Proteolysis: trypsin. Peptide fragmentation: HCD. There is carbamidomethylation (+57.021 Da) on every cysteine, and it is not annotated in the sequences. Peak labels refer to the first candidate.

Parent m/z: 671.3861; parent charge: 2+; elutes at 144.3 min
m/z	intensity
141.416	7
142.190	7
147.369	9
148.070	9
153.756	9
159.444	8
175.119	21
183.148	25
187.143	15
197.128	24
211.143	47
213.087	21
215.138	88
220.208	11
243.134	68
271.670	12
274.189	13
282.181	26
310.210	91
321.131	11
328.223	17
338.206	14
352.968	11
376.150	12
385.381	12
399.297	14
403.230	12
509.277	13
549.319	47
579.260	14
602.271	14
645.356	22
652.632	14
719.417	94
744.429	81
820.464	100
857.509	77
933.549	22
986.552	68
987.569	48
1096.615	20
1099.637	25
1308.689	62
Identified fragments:
175.119 → y1 +R
274.189 → y2 +V
403.230 → y3 +E
645.356 → y5 +EL
744.429 → y6 +V
857.509 → y7 +L
986.552 → y8 +E
1099.637 → y9 +L
243.134 → b2 +EL
338.206 → b3-H2O
215.138 → a2
328.223 → a3
Top candidate: ELLELVELEVR
How sure: near certain
Mods: none; Formula: C60H104N14O20; Calculated monoisotopic mass: 1340.7551 Da; Precursor error: +1.9 ppm; Share of listed intensity explained: 38%; Bond coverage: 8 of 10; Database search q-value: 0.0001; Species: Bdellovibrio bacteriovorus; Order not fixed by the main ion series: E1-L2, E7-L8